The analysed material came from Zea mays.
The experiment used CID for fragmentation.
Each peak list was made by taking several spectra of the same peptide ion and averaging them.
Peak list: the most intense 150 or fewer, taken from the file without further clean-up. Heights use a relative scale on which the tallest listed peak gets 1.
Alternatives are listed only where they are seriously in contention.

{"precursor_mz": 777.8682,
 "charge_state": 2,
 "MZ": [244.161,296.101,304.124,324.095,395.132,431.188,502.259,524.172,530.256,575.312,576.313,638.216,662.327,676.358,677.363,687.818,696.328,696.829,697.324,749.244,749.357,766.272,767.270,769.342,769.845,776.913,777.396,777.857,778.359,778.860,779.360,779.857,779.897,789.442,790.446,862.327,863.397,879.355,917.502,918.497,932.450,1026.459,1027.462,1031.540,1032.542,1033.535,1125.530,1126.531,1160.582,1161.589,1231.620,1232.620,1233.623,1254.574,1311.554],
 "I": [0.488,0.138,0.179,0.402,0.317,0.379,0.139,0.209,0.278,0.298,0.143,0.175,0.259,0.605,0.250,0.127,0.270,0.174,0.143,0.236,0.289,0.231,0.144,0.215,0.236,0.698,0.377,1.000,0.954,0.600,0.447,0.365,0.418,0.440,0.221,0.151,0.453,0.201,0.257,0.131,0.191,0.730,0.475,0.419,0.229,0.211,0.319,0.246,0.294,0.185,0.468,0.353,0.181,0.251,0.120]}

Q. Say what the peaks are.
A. 244.161: y2, 575.312: y5, 676.358: y6, 789.442: y7, 917.502: y8, 1031.540: y9, 1160.582: y10, 1231.620: y11, 696.328: y12++, 324.095: b2, 395.132: b3, 524.172: b4, 638.216: b5, 766.272: b6, 879.355: b7, 1311.554: b11, 687.818: y12-NH3++, 749.244: b6-NH3, 862.327: b7-NH3, 296.101: a2, 769.342: prec-NH3++, 777.857: prec++, 576.313: y5 isotope, 677.363: y6 isotope, 696.829: y12++ isotope, 697.324: y12++ 2nd isotope, 767.270: b6 isotope, 769.845: prec-NH3++ isotope, 778.359: prec++ isotope, 778.860: prec++ 2nd isotope, 779.360: prec++ 3rd isotope, 790.446: y7 isotope, 918.497: y8 isotope, 1032.542: y9 isotope, 1033.535: y9 2nd isotope, 1161.589: y10 isotope, 1232.620: y11 isotope, 1233.623: y11 2nd isotope

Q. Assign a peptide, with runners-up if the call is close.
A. YC(cam)AENQITSMIPK
Probability: 99%
Lower-ranked matches: none in contention

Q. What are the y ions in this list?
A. y2, y5, y6, y7, y8, y9, y10, y11 and y12.

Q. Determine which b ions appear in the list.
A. b2, b3, b4, b5, b6, b7 and b11.